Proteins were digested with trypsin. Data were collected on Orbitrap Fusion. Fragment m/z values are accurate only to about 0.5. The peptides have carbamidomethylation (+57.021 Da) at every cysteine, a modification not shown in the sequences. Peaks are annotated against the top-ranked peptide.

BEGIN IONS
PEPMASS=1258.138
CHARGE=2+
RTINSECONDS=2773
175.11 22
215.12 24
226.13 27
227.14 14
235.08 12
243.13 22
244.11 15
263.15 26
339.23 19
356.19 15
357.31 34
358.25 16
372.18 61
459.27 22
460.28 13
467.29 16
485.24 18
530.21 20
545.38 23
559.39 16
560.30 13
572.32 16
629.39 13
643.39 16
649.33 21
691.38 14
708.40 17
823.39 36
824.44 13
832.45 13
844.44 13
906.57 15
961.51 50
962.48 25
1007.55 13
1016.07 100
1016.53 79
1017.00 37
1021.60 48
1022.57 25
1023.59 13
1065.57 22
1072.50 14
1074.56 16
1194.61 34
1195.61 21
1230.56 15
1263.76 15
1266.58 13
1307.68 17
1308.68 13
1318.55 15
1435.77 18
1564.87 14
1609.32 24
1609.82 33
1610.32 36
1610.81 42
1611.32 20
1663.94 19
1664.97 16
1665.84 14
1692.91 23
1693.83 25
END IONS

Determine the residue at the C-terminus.
The residue is arginine (R).

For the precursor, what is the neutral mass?
Taking the proton mass 1.00728 off the m/z and then multiplying by 2 gives 2514.261 Da.

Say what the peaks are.
1016.07 y16++, 372.18 b3, 823.39 y6, 1194.61 y9, 226.13 b2-NH3, 215.12 a2, 1692.91 b14 or y13, 545.38 y4, 1065.57 y8, 243.13 b2, 175.11 y1, 1195.61 y9 iso1, 1435.77 y11, 485.24 b4, 708.40 y5, 1307.68 y10, 467.29 b4-H2O, 1564.87 y12, 691.38 y5-NH3, 1072.50 y17++, 824.44 y6 iso1, 1308.68 y10 iso1

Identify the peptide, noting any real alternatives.
LEEIPQIQEQLEEIDYQEIR, very high

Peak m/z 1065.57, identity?
m/z 1065.57, ion y8, the last 8 residues (EIDYQEIR), charge 1+.

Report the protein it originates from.
Flap endonuclease 1 (fen, A9A4B0), residues 260 to 279.

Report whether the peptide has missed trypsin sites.
Zero.